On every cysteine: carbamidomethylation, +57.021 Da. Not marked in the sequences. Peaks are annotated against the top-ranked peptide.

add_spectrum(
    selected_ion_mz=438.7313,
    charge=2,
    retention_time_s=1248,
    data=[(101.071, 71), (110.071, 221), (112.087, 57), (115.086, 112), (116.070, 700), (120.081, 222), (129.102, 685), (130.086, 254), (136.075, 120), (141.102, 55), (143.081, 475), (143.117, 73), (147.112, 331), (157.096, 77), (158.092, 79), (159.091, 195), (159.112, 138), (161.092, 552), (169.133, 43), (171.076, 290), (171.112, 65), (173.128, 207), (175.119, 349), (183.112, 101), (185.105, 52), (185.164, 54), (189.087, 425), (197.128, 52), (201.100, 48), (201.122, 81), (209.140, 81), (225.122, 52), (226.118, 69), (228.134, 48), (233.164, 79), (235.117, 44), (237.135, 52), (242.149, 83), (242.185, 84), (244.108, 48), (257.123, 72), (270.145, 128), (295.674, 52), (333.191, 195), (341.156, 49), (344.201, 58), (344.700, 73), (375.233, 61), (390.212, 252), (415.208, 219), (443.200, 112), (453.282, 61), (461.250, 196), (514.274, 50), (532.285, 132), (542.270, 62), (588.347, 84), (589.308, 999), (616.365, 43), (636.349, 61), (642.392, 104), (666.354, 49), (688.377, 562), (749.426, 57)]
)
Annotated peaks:
589.308 → y6
129.102 → y1-18
688.377 → y7
161.092 → a2
143.081 → int. AA
189.087 → b2
147.112 → y1
171.076 → b2-18
130.086 → y1-17
390.212 → y3
173.128 → int. TV-28
461.250 → y4
333.191 → y2
159.091 → imm(W)
532.285 → y5
270.145 → b3-18
115.086 → int. AA-28
183.112 → int. TV-18
201.122 → int. TV
157.096 → int. VG
257.123 → int. GAAG
228.134 → int. VGA
244.108 → int. GW
Likeliest peptide: STVGAAGWK, 99%
Mods: none | Intensity explained: 61% | Bond coverage: 7 of 8 | Protein match: Deoxyuridine 5'-triphosphate nucleotidohydrolase, mitochondrial (DUT, P33316) | Organism: Homo sapiens

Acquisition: Sample origin: Homo sapiens. Sample conditions: run type: fraction series; strain: MHCC97H; material: cells; health: hepatocellular carcinoma; method: Q Exactive, data-dependent LC-MS/MS. Acquired with HCD fragmentation.